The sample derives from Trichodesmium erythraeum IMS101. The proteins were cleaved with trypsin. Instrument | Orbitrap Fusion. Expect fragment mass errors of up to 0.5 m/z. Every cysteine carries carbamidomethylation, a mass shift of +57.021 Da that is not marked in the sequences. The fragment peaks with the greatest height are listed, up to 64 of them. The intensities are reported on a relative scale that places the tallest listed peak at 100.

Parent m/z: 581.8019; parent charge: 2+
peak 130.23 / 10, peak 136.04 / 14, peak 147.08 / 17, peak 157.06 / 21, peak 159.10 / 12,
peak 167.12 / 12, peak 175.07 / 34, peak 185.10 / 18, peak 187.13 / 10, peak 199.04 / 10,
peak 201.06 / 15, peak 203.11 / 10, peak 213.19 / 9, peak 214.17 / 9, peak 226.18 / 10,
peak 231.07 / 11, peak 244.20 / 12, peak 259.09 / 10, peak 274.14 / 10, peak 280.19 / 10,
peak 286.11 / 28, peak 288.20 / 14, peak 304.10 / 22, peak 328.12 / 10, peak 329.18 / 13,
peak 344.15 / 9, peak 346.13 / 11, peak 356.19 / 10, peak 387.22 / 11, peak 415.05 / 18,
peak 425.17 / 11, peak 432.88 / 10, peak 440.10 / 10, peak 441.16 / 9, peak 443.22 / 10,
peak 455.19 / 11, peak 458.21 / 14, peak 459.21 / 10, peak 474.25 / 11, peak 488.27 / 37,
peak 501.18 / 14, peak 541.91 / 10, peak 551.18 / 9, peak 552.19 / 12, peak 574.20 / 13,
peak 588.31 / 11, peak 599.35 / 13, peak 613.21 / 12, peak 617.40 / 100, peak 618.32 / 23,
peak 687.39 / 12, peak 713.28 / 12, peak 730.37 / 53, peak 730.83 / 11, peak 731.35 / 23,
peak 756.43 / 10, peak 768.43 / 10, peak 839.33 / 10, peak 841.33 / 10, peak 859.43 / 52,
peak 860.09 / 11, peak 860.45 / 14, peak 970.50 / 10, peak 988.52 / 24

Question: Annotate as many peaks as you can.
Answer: 147.08 [a2] | 157.06 [b2-H2O or y1-H2O] | 175.07 [y1 or b2] | 286.11 [b3-H2O] | 288.20 [y2] | 304.10 [b3] | 387.22 [y3] | 415.05 [b4-H2O] | 488.27 [y4] | 599.35 [y5-H2O] | 617.40 [y5] | 618.32 [y5 isotope] | 730.37 [y6] | 859.43 [y7] | 970.50 [b9-H2O or y8-H2O] | 988.52 [y8 or b9]

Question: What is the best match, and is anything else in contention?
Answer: SSEEIETVIR
ID confidence: 0.99
Runners-up: none

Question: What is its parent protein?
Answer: Phycobilisome linker polypeptide (Tery_4104, Q10XB2), residues 27 to 36.

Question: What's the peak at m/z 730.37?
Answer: The identity of the m/z 730.37 peak is y6: the last 6 residues (IETVIR), charge 1+.

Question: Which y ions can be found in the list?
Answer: y2, y3, y4, y5, y6 and y7.